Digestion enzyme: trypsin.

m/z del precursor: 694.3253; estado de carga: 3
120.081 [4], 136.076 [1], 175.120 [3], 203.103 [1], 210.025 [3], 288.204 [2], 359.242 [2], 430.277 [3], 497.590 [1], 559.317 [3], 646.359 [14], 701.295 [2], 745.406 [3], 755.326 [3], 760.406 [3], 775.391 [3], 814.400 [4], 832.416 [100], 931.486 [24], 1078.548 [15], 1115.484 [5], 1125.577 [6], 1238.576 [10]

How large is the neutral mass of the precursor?
Applying (m/z − 1.00728) × 3 yields 2079.954 Da.

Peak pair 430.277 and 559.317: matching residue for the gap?
With a residue mass of 129.043, glutamate (E) matches the gap of 129.040.

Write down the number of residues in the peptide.
A total of 20 residues.

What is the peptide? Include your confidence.
1) TEAGVENAAC[Carbamidomethyl]FVGESEAALR, firm, 99%

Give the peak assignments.
120.081: immonium F, 175.120: y1, 203.103: a2, 288.204: y2, 359.242: y3, 430.277: y4, 559.317: y5, 646.359: y6, 755.326: b8-NH3, 775.391: y7, 814.400: y8-H2O, 832.416: y8, 931.486: y9, 1078.548: y10, 1238.576: y11